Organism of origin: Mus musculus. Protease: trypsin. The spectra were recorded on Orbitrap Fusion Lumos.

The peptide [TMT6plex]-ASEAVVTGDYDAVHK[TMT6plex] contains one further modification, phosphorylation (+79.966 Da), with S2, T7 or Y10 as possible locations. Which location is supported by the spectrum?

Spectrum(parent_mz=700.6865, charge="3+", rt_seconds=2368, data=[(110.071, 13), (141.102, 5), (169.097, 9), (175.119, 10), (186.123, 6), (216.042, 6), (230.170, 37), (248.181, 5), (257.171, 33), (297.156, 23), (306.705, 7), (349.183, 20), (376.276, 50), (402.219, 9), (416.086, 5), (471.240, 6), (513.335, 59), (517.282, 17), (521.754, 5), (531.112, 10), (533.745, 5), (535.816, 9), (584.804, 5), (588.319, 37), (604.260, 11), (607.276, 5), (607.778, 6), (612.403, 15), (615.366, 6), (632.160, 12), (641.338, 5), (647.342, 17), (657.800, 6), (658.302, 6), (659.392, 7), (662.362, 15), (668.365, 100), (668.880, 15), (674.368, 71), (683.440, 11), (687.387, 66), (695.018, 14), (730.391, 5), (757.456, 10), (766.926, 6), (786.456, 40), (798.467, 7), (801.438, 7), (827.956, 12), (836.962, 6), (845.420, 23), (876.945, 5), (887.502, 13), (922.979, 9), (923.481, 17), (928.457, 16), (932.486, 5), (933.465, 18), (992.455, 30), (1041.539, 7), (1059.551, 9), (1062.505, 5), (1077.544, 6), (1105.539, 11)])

Y10 is the modified position, so the peptide reads [TMT6plex]-ASEAVVTGDY[Phospho]DAVHK[TMT6plex]. Compatible with y8++ at 607.276 and b7 at 887.502: Y10. Not compatible: T7. The signal assigned to b4 at 588.319, b5 at 687.387 and b6 at 786.456 is compatible with Y10 and not with S2.

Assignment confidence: very high, 99%
Ion assignments: 110.071 (immonium H), 216.042 (immonium Y(ph)), 230.170 (cleaved tag), 257.171 (y2++), 306.705 (y3++), 376.276 (y1), 416.086 (internal GDY[Phospho]), 513.335 (y2), 517.282 (b3), 531.112 (internal GDY[Phospho]D), 588.319 (b4), 607.276 (y8++), 607.778 (y8++ isotope), 612.403 (y3), 657.800 (y9++), 658.302 (y9++ isotope), 659.392 (a5), 683.440 (y4), 687.387 (b5), 786.456 (b6), 798.467 (y5), 887.502 (b7), 1041.539 (b9-H2O), 1059.551 (b9)